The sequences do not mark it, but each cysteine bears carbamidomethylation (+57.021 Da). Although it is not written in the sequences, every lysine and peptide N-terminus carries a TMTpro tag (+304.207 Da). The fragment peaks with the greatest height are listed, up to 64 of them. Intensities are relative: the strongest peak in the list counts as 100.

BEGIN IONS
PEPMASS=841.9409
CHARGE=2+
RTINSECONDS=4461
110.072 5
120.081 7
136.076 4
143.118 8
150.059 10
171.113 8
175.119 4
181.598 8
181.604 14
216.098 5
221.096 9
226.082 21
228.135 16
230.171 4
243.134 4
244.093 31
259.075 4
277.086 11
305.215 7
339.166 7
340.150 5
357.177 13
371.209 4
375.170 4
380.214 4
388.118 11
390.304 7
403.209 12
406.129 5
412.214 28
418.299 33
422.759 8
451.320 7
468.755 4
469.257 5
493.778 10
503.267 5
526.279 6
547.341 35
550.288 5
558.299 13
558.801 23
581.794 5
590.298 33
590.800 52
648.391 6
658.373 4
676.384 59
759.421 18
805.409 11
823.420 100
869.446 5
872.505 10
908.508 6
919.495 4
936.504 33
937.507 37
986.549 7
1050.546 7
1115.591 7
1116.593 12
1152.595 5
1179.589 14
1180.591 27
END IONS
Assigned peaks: b4 823.420, b3 676.384, b5 iso1 937.507, b2 547.341, b1 418.299, b5 936.504, b4-CH4SO 759.421, b7 1179.589, int(INE) 357.177, int(EEM[Oxidation]-H2O) 388.118, b4-H2O 805.409, b5-CH4SO 872.505, y1 150.059, y2 221.096, b6 1050.546, a1 390.304, whole tag 305.215, int(INE-H2O) 339.166, b7-CH4SO 1115.591, b6-CH4SO 986.549, a3 648.391, a5 908.508, int(EEM[Oxidation]) 406.129, int(M[Oxidation]IN) 375.170, b3-H2O 658.373
Call: LEEM[Oxidation]INELAVAM - very high
Share of listed intensity explained: 51% | Bond coverage: 9 of 11 | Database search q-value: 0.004 | Protein: Transmembrane emp24 domain-containing protein 2 (Tmed2, Q9R0Q3) | Organism: Mus musculus | Observed mass: 1681.867 Da | Specificity: one end was not made by the enzyme | Order not fixed by the main ion series: L8-V10

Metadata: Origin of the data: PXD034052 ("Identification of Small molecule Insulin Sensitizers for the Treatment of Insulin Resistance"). The analysed material came from Mus musculus. Sample details: multiplex: pooled TMTpro-16plex channels of mixed experimental conditions. Digestion of the proteins employed trypsin. For these measurements the instrument was Orbitrap Eclipse and fragmentation was done by HCD.